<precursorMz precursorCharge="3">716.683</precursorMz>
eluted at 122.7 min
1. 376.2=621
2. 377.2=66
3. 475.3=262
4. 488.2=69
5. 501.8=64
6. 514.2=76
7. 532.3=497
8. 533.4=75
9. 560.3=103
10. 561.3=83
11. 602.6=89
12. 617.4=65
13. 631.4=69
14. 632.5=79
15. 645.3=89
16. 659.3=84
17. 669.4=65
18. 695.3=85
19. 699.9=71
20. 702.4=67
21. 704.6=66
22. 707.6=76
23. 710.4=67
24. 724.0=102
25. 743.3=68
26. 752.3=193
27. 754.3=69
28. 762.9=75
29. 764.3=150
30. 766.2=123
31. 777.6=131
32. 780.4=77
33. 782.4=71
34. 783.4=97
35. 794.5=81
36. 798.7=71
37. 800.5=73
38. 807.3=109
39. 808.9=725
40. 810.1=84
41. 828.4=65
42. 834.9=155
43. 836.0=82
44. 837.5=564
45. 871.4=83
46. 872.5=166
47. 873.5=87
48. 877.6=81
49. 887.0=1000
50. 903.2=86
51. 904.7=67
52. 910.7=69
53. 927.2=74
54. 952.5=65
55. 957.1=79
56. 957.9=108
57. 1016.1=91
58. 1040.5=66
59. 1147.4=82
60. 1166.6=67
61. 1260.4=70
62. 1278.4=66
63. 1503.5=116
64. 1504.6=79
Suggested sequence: TGYESGEYEMLGEGLGVK[+229.1629]
Certainty: firm
Modifications: a TMT 6/10/11-plex tag on K18
Calculated mass: 2147.0295 Da
Explained intensity: 60%
Bond coverage: 10 of 17
Protein: Dynactin subunit 2 (DCTN2, Q13561)
Peak annotations:
ion	m/z
b17++	887.0
b15++	808.9
y1	376.2
b16++	837.5
y3	532.3
y2	475.3
b14++	752.3
y12++	777.6
b14	1503.5
b13++ or b7	724.0
y4	645.3
b12++	659.3
y7-NH3	871.4
b10	1147.4
b14 M+1	1504.6
y3-H2O	514.2
y3 M+1	533.4
b11	1260.4
y10++	631.4
b14-H2O++	743.3
y5	702.4
y1 M+1	377.2
b16-H2O++	828.4

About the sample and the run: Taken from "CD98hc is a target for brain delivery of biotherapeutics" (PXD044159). Sample organism: Homo sapiens. Digestion enzyme: trypsin. The spectra come from Orbitrap Fusion, and fragmentation was by CID. Fragment m/z values are accurate only to about 0.5.